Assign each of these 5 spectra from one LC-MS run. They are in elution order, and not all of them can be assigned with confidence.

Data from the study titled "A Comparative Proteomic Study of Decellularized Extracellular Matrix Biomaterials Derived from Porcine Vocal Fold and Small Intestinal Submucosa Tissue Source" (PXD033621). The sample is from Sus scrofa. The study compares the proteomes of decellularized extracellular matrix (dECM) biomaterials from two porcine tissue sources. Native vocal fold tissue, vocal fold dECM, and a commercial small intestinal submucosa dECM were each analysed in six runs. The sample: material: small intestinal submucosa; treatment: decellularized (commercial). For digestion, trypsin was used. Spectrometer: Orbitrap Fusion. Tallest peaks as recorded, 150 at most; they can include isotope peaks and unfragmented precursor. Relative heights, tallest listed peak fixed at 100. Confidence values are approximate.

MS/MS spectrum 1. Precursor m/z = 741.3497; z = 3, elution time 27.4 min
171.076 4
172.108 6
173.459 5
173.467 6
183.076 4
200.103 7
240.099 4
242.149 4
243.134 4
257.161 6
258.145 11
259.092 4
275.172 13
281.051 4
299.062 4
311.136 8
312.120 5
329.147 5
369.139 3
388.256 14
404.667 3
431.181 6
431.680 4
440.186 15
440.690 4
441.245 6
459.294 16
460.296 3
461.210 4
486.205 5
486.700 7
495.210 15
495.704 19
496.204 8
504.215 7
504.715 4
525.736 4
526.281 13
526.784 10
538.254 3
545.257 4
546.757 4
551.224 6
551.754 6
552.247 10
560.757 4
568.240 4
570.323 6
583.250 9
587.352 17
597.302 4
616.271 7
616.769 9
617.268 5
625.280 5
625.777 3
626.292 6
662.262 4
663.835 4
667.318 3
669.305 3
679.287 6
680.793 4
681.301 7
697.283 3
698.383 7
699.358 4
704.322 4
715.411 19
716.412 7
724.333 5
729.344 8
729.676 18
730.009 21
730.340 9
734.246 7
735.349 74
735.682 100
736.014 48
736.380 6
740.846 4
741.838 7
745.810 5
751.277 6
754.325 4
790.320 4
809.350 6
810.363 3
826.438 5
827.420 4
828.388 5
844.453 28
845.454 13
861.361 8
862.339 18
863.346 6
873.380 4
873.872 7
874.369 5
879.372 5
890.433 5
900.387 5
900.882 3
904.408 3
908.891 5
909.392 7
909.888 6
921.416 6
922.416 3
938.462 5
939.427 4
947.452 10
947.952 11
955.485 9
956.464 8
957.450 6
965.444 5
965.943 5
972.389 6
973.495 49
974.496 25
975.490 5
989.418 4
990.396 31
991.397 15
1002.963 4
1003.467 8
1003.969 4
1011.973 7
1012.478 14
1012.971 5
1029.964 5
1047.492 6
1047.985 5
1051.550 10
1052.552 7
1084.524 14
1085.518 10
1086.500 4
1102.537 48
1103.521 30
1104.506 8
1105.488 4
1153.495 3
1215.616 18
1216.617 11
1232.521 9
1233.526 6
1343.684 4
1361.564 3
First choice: QAEDRC[Trioxidation]KQLEEEQQALQK
Conf.: 0.85
Could also be: n/a
Modified residues: trioxidation on C6; Cleavages seen: 14 of 17; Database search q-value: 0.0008; Order not shown by the fragments: D4-C6, Q17-K18
Peak labels: 172.108 a2, 183.076 b2-NH3, 200.103 b2, 242.149 int(QL), 243.134 int(LE), 257.161 y2-H2O, 258.145 y2-NH3, 259.092 int(EE), 275.172 y2, 311.136 b3-H2O, 312.120 b3-NH3, 329.147 b3, 388.256 y3, 431.181 b7-H2O 2+, 431.680 b7-H2O 2+ M+1, 440.186 b7 2+, 440.690 b7 2+ M+1, 441.245 int(QQAL), 459.294 y4, 460.296 y4 M+1, 495.210 b8-H2O 2+, 495.704 b8-NH3 2+, 496.204 b8-NH3 2+ M+1, 504.215 b8 2+, 504.715 b8 2+ M+1, 551.224 int(DRC[Trioxidation]K), 551.754 b9-H2O 2+, 552.247 b9-NH3 2+, 560.757 b9 2+, 570.323 y5-NH3, 583.250 b5-NH3, 587.352 y5, 616.271 b10-H2O 2+, 616.769 b10-NH3 2+, 617.268 b10-NH3 2+ M+1, 625.280 b10 2+, 625.777 b10 2+ M+1, 663.835 y11-NH3 2+, 680.793 b11-H2O 2+, 681.301 b11-H2O 2+ M+1, 698.383 y6-NH3, 715.411 y6, 716.412 y6 M+1, 734.246 b6-NH3, 735.349 p-H2O 3+, 735.682 p-H2O 3+ M+1, 736.014 p-H2O 3+ M+2, 745.810 b12-NH3 2+, 751.277 b6, 754.325 b12 2+, 809.350 b13-H2O 2+, 826.438 y7-H2O, 827.420 y7-NH3, 844.453 y7, 845.454 y7 M+1, 861.361 b7-H2O, 862.339 b7-NH3, 863.346 b7-NH3 M+1, 873.380 b14-H2O 2+, 873.872 b14-NH3 2+, 874.369 b14-NH3 2+ M+1, 879.372 b7, 908.891 b15-H2O 2+, 909.392 b15-NH3 2+, 909.888 b15-NH3 2+ M+1, 947.452 y15 2+, 947.952 y15 2+ M+1, 955.485 y8-H2O, 956.464 y8-NH3, 965.444 b16-H2O 2+, 965.943 b16-H2O 2+ M+1, 973.495 y8, 974.496 y8 M+1, 989.418 b8-H2O, 990.396 b8-NH3, 991.397 b8-NH3 M+1, 1002.963 y16-H2O 2+, 1003.467 y16-NH3 2+, 1003.969 y16-NH3 2+ M+1, 1011.973 y16 2+, 1012.478 y16 2+ M+1, 1012.971 y16 2+ M+2, 1029.964 b17-NH3 2+, 1047.492 y17 2+, 1047.985 y17 2+ M+1, 1084.524 y9-H2O, 1085.518 y9-H2O M+1, 1102.537 y9, 1215.616 y10, 1216.617 y10 M+1, 1232.521 b10-NH3, 1233.526 b10-NH3 M+1, 1343.684 y11, 1361.564 b11-NH3

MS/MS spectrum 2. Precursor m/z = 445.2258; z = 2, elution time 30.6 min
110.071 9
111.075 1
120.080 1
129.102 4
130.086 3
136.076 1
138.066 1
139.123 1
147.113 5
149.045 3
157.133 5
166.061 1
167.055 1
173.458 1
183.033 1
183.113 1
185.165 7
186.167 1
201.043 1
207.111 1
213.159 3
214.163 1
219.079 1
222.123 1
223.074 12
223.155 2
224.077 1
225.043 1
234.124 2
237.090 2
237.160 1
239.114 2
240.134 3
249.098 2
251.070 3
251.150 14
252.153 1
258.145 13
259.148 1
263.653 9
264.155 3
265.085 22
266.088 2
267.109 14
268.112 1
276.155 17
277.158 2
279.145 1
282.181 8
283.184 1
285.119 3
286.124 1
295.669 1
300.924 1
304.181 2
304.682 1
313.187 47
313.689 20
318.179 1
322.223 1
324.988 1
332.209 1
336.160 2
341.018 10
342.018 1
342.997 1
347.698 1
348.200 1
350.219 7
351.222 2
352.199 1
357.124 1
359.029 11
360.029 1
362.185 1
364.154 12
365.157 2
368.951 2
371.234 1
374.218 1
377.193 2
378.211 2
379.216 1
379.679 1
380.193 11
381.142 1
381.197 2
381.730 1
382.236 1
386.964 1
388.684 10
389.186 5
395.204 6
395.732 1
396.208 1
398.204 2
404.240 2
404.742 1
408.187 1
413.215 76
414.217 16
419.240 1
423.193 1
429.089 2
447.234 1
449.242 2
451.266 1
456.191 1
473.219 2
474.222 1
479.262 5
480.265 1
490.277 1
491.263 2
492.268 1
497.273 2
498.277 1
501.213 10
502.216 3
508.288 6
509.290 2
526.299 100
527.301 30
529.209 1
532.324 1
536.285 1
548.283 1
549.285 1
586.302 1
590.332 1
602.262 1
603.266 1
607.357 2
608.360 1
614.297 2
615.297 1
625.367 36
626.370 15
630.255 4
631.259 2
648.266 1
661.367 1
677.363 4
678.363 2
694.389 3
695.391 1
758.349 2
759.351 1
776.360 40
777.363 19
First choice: LC[Trioxidation]VLHEK
Conf.: 0.90
Could also be: n/a
Modified residues: trioxidation on C2; Cleavages seen: 6 of 6; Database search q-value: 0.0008; Order not shown by the fragments: none
Peak labels: 110.071 H immonium, 111.075 H immonium M+1, 129.102 y1-H2O, 130.086 y1-NH3, 147.113 y1, 185.165 int(VL-CO), 186.167 int(VL-CO) M+1, 213.159 int(VL), 214.163 int(VL) M+1, 223.074 int(C[Trioxidation]V-CO), 223.155 int(LH-CO), 224.077 int(C[Trioxidation]V-CO) M+1, 237.090 a2, 239.114 int(HE-CO), 249.098 int(HE-H2O), 251.070 int(C[Trioxidation]V), 251.150 int(LH), 252.153 int(LH) M+1, 258.145 y2-H2O, 259.148 y2-H2O M+1, 263.653 y4 2+, 264.155 y4 2+ M+1, 265.085 b2, 266.088 b2 M+1, 267.109 int(HE), 268.112 int(HE) M+1, 276.155 y2, 277.158 y2 M+1, 304.181 y5-H2O 2+, 304.682 y5-H2O 2+ M+1, 313.187 y5 2+, 313.689 y5 2+ M+1, 336.160 a3, 350.219 int(VLH), 351.222 int(VLH) M+1, 362.185 int(LHE-H2O), 364.154 b3, 365.157 b3 M+1, 379.679 y6-H2O 2+, 380.193 int(LHE), 381.197 int(LHE) M+1, 388.684 y6 2+, 389.186 y6 2+ M+1, 395.204 y3-H2O, 396.208 y3-H2O M+1, 413.215 y3, 414.217 y3 M+1, 479.262 int(VLHE), 480.265 int(VLHE) M+1, 501.213 int(C[Trioxidation]VLH), 502.216 int(C[Trioxidation]VLH) M+1, 508.288 y4-H2O, 509.290 y4-H2O M+1, 526.299 y4, 527.301 y4 M+1, 586.302 a5, 607.357 y5-H2O, 608.360 y5-H2O M+1, 614.297 b5, 615.297 b5 M+1, 625.367 y5, 626.370 y5 M+1, 758.349 y6-H2O, 759.351 y6-H2O M+1, 776.360 y6, 777.363 y6 M+1

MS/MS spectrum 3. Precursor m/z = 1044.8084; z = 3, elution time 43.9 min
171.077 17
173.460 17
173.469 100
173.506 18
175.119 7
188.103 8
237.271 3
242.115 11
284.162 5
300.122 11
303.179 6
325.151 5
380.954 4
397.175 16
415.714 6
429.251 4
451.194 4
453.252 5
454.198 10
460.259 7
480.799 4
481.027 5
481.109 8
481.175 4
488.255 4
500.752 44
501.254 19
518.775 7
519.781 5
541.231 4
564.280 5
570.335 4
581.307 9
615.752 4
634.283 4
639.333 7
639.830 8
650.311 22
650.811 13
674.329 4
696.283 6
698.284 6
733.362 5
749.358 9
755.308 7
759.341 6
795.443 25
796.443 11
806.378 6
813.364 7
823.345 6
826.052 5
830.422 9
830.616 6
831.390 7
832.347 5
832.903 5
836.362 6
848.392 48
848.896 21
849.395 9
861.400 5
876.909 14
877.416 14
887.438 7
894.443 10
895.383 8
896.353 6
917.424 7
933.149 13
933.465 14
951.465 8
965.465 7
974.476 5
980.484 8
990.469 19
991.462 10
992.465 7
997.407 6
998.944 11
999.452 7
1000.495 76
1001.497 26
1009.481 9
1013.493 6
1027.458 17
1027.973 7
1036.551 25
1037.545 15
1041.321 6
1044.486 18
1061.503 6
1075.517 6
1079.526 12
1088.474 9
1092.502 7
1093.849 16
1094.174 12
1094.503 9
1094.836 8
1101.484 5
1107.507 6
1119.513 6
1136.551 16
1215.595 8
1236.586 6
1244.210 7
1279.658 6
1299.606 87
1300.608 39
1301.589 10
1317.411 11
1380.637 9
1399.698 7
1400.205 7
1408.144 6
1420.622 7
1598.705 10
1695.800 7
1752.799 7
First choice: GPQGLQGQQGGAGP[Oxidation]MGPP[Oxidation]GEP[Oxidation]GEP[Oxidation]GP[Oxidation]M[Oxidation]GPIGAR
Conf.: 0.50
Could also be: GPQGLQGQQGGAGP[Oxidation]MGPP[Oxidation]GEP[Oxidation]GEP[Oxidation]GPM[Oxidation]GP[Oxidation]IGAR (prob. 0.10); GPQGLQGQQGGAGPM[Oxidation]GPP[Oxidation]GEP[Oxidation]GEP[Oxidation]GPM[Oxidation]GP[Oxidation]IGAR (prob. 0.10)
Peak labels under the best match: 171.077 int(GP[Oxidation]), 175.119 y1, 242.115 int(AGP[Oxidation]), 300.122 int(P[Oxidation]GE), 303.179 y3, 325.151 int(GPP[Oxidation]G), 397.175 int(PP[Oxidation]GE), 415.714 y8 2+, 453.252 b5, 500.752 y10 2+, 501.254 y10 2+ M+1, 564.280 b6-NH3, 570.335 y6, 581.307 b6, 650.311 y13 2+, 650.811 y13 2+ M+1, 749.358 b8-NH3, 830.422 y8, 848.392 y17 2+, 848.896 y17 2+ M+1, 849.395 y17 2+ M+2, 876.909 y18 2+, 877.416 y18 2+ M+1, 887.438 y9, 894.443 b9, 933.465 b10-H2O, 951.465 b10, 990.469 b11-H2O, 998.944 y20 2+, 999.452 y20 2+ M+1, 1000.495 y10, 1001.497 y10 M+1, 1027.458 y21 2+, 1061.503 b12-H2O, 1079.526 b12, 1119.513 b13-NH3, 1136.551 b13, 1299.606 y13, 1300.608 y13 M+1, 1380.637 b15, 1420.622 b16-NH3, 1598.705 y16, 1752.799 y18

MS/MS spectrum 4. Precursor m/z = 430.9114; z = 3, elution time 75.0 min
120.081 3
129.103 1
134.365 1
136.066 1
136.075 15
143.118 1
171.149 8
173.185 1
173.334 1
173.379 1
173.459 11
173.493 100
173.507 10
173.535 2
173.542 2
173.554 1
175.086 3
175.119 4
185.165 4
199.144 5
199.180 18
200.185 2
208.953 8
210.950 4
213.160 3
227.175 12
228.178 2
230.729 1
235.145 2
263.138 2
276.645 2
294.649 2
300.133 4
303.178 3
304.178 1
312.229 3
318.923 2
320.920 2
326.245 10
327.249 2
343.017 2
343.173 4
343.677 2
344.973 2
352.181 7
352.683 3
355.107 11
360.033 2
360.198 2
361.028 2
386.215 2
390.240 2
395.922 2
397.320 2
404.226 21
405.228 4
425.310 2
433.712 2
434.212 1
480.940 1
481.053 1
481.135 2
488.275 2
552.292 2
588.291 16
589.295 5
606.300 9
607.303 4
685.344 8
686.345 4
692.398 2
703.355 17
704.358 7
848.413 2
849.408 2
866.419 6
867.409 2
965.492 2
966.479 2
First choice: LLVVYPW[Oxidation]TQR
Conf.: 0.75
Could also be: n/a
Peak labels: 136.075 Y immonium, 171.149 int(VV-CO), 175.119 y1, 185.165 int(LV-CO), 199.144 int(VV), 199.180 a2, 200.185 a2 M+1, 213.160 int(LV), 227.175 b2, 228.178 b2 M+1, 235.145 int(VY-CO), 263.138 int(VY), 294.649 y4-H2O 2+, 300.133 int(PW[Oxidation]), 303.178 y2, 304.178 y2 M+1, 312.229 int(LVV), 326.245 b3, 327.249 b3 M+1, 343.173 y5-H2O 2+, 343.677 y5-H2O 2+ M+1, 352.181 y5 2+, 352.683 y5 2+ M+1, 386.215 y3-H2O, 397.320 a4, 404.226 y3, 405.228 y3 M+1, 425.310 b4, 433.712 y6 2+, 434.212 y6 2+ M+1, 588.291 y4-H2O, 589.295 y4-H2O M+1, 606.300 y4, 607.303 y4 M+1, 685.344 y5-H2O, 686.345 y5-H2O M+1, 703.355 y5, 704.358 y5 M+1, 848.413 y6-H2O, 866.419 y6, 965.492 y7

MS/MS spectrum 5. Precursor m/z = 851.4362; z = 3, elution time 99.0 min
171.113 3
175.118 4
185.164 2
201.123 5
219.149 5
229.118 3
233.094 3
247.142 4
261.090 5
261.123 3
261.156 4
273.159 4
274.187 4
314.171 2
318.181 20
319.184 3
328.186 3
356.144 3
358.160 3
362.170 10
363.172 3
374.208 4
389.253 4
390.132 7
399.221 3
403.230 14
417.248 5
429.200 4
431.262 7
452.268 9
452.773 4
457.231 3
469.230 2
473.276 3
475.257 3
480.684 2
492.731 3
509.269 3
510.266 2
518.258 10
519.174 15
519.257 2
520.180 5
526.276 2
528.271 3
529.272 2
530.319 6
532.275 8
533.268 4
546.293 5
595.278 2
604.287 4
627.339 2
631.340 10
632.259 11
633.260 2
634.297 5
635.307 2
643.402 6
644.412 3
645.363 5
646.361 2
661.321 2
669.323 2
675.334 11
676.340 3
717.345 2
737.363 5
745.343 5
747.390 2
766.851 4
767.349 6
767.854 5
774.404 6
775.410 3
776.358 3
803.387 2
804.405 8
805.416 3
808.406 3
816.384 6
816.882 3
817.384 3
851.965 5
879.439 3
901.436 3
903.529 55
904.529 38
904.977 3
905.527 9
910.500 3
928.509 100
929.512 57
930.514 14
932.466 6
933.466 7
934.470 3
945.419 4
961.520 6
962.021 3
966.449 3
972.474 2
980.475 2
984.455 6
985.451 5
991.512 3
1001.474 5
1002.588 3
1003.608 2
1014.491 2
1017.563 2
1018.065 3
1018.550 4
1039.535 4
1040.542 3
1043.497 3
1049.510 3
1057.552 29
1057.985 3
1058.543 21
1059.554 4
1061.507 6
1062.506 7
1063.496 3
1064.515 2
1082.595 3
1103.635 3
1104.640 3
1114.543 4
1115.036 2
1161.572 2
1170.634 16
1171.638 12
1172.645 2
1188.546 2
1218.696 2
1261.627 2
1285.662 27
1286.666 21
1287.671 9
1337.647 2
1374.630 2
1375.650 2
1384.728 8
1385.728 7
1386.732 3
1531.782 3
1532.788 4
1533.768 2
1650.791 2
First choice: M[Dioxidation]PEEILAEKDFNTVPYIVGINK
Conf.: 0.90
Could also be: n/a
Modified residues: dioxidation on M1; Cleavages seen: 13 of 21; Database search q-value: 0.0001; Order not shown by the fragments: M1-P2, K9-D10, F11-N12, P15-V18, G19-I20, N21-K22
Peak labels: 233.094 a2, 261.090 b2, 261.156 y2, 314.171 int(LAE), 356.144 int(PEE), 374.208 int(PYI), 390.132 b3, 431.262 y4, 452.268 y8 2+, 452.773 y8 2+ M+1, 469.230 int(PEEI), 473.276 int(VPYI), 519.174 b4, 520.180 b4 M+1, 632.259 b5, 633.260 b5 M+1, 717.345 a6, 745.343 b6, 766.851 b13-H2O 2+, 767.349 b13-NH3 2+, 767.854 b13-NH3 2+ M+1, 816.384 b7, 817.384 b7 M+1, 903.529 y8, 904.529 y8 M+1, 905.527 y8 M+2, 945.419 b8, 1002.588 y9, 1017.563 y18 2+, 1018.065 y18 2+ M+1, 1103.635 y10, 1104.640 y10 M+1, 1188.546 b10